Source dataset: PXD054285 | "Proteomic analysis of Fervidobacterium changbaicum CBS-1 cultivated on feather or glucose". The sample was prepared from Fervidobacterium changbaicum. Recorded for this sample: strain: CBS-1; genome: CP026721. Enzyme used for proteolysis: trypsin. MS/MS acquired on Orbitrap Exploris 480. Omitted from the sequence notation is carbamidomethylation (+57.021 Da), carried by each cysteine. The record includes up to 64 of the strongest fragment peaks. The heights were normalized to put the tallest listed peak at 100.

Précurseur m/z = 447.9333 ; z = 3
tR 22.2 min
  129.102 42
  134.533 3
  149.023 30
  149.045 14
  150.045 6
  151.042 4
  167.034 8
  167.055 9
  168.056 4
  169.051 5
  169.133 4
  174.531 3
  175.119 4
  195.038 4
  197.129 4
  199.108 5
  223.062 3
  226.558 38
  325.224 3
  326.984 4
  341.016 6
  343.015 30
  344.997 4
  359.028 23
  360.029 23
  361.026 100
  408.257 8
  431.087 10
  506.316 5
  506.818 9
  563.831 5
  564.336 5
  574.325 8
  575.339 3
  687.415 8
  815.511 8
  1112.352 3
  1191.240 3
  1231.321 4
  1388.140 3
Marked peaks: y1 = 175.12, y5 = 574.33, y6 = 687.42, y7 = 815.51, y7++ = 408.26, y9++ = 506.32, y10++ = 563.83, b2-NH3 = 199.11, b11-H2O++ = 575.34, y10++ iso1 = 564.34
Possible sequences:
* SKDPVKINTAIR	fairly confident, 90%
Theoretical neutral mass: 1340.7776 Da
From protein: Branched-chain amino acid ABC transporter substrate-binding protein (CBS1_05020, A0ABX5QRP7)
Position in protein: 313-324
Protein's organism: Fervidobacterium changbaicum
Observed mass: 1340.778 Da
Residues the ladder does not order: S1-K2, P4-V5, N8-I11